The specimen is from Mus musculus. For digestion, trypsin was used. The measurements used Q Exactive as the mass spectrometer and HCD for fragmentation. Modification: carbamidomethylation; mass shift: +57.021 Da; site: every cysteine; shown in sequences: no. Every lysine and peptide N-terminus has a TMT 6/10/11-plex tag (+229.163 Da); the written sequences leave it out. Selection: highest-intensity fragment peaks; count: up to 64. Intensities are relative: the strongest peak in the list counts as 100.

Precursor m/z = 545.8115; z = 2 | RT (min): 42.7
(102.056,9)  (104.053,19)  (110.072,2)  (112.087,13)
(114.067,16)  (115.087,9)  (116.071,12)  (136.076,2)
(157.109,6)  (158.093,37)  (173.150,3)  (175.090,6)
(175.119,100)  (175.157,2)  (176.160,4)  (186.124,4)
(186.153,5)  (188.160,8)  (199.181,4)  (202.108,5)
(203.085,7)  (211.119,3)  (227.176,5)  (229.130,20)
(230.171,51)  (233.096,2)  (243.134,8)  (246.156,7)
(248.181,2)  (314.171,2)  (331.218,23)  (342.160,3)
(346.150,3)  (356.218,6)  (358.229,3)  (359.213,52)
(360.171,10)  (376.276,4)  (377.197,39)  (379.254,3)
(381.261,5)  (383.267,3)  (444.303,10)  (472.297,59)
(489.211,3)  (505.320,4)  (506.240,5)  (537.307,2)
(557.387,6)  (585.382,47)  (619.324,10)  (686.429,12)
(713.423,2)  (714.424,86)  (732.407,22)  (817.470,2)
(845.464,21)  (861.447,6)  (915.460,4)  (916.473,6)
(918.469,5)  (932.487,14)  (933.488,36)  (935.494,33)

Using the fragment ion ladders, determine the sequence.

The precursor has m/z 545.8115 and charge 2+, which gives a neutral mass of 1089.608 Da.

The y series is read from the C-terminus and starts from water plus a proton (19.018):
y1 175.119: +156.101 = R
y2 246.156: +71.037 = A
y3 377.197: +131.041 = M
y4 506.240: +129.043 = E
y5 619.324: +113.084 = L/I
y6 732.407: +113.083 = L/I
Spacing between the final y ion and MH+: 358.21 = E with the terminal +229.16

b series, reading in from the N-terminus, initial value a proton (1.007):
b1 359.213: +358.206 = E with the terminal +229.16
b2 472.297: +113.084 = L/I
b3 585.382: +113.085 = L/I
b4 714.424: +129.042 = E
b5 845.464: +131.040 = M
The whole peptide (MH+ - H2O) lies 227.14 above the last b ion, matching perhaps A + R, or L/I + N, or Q + V (order unknown)

The matching peptide is ELLEMAR; 1089.606 Da is its calculated mass. These steps cannot tell L from I.

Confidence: high
Fragment annotation:
102.056: E immonium
104.053: M immonium
112.087: R-NH3 immonium
157.109: y1-H2O
158.093: y1-NH3
175.090: internal MA-CO
175.119: y1
199.181: internal LL-CO
203.085: internal MA
227.176: internal LL
229.130: y2-NH3
230.171: whole tag
243.134: internal LE
246.156: y2
331.218: a1
356.218: internal LLE
359.213: b1
360.171: y3-NH3
377.197: y3
444.303: a2
472.297: b2
489.211: y4-NH3
506.240: y4
557.387: a3
585.382: b3
619.324: y5
686.429: a4
714.424: b4
732.407: y6
817.470: a5
845.464: b5